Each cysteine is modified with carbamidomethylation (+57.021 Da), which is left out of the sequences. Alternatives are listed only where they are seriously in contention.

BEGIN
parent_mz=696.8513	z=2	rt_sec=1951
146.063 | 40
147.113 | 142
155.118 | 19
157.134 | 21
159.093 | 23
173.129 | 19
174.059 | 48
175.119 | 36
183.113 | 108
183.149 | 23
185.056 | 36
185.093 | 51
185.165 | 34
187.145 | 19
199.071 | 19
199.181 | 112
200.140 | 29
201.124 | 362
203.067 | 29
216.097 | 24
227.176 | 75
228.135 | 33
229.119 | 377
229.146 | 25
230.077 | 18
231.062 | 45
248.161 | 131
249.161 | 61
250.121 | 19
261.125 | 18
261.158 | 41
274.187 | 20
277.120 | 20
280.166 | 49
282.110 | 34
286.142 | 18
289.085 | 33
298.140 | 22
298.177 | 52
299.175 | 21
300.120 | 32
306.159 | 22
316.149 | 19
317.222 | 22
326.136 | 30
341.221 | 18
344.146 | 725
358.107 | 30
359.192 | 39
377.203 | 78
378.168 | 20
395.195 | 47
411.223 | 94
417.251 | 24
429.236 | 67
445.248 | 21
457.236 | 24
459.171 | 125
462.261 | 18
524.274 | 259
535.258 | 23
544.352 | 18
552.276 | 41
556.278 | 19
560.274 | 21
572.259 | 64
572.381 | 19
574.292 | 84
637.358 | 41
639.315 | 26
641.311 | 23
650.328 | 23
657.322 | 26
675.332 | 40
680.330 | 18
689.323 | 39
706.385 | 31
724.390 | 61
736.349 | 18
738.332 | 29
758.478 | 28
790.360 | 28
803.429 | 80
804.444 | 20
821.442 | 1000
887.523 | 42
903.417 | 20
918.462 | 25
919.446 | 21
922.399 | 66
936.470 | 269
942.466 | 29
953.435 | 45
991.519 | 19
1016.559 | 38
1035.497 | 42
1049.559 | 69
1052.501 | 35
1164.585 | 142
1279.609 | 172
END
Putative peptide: IDDLDPSIFETK
Confidence in the match: 99%
Chemical formula: C62H97N13O23
Precursor mass error: +4.3 ppm
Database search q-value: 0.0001
Neutral mass: 1391.688 Da
Matched peaks:
mz,ion
147.113,y1
185.093,int. PS
201.124,a2
203.067,int. DD-CO
229.119,b2
231.062,int. DD
248.161,y2
261.158,int. IF
277.120,int. FE
280.166,int. PSI-H2O
282.110,int. DPS-H2O
298.177,int. PSI
300.120,int. DPS
316.149,a3
326.136,b3-H2O
344.146,b3
359.192,y3-H2O
377.203,y3
378.168,int. FET
411.223,y7++
445.248,int. PSIF
459.171,int. DDLD
524.274,y4
572.259,b5
574.292,int. PSIFE
637.358,y5
675.332,int. PSIFET
706.385,y6-H2O
724.390,y6
738.332,b7-H2O
803.429,y7-H2O
821.442,y7
918.462,y8-H2O
919.446,y8-NH3
936.470,y8
1049.559,y9
1164.585,y10
1279.609,y11

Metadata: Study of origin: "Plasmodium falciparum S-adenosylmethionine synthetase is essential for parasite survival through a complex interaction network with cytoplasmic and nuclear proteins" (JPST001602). The sample: organism: Plasmodium falciparum; strain: NF54; extract: streptavidin pull-down of biotinylated proteins; method: nanoLC-MS/MS Orbitrap Exploris 480 DDA positive mode. The sample was digested using trypsin. Tandem mass spectra were obtained by HCD.